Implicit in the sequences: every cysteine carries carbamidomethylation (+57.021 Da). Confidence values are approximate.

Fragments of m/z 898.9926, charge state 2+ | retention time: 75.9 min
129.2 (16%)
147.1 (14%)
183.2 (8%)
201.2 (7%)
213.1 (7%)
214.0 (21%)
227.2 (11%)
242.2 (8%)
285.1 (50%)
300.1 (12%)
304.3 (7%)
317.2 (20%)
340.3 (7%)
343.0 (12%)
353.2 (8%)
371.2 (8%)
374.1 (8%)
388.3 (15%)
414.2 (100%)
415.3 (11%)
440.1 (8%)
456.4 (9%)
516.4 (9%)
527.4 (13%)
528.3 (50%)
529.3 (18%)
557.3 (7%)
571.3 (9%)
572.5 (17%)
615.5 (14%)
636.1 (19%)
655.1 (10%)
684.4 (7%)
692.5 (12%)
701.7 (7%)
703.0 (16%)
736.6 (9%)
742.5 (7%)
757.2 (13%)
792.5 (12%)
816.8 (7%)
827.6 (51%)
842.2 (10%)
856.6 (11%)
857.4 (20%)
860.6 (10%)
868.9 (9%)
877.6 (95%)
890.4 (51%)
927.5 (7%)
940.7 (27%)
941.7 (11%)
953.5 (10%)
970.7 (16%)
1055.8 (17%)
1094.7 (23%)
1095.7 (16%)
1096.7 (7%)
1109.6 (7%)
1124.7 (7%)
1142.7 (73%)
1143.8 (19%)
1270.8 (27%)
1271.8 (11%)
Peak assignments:
b4	414.2
y11	1142.7
y8	827.6
precursor-H2O++	890.4
b3	285.1
y10++	528.3
y9	940.7
y12	1270.8
b2	214.0
y3	317.2
b8	857.4
y11 13C	1143.8
y12++	636.1
y10	1055.8
y1-H2O	129.2
b9	970.7
y4	388.3
y6	615.5
y1	147.1
b5	527.4
y14++	757.2
y15++	792.5
y13++	692.5
y12 13C	1271.8
b4 13C	415.3
y9 13C	941.7
y16++	842.2
b9-NH3	953.5
y5	516.4
y4-NH3	371.2
y2-H2O	242.2
y11-H2O	1124.7
b7	742.5
Interpretation: (+43.01)-AVAELKSDIPDVQAGIK [fairly confident]
Bond coverage: 14 of 16
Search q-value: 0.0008
Observed mass: 1795.971 Da
Order taken from the database: P10-D11, G15-I16

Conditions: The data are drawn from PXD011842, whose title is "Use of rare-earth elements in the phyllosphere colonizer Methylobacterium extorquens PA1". Sampled organism(s): Methylorubrum extorquens PA1. Recorded for this sample: strain: PA1; material: bacterial cells. Digestion enzyme: trypsin. MS2 spectra: HCD, acquired on Orbitrap Fusion. Fragment tolerance: 0.5 m/z.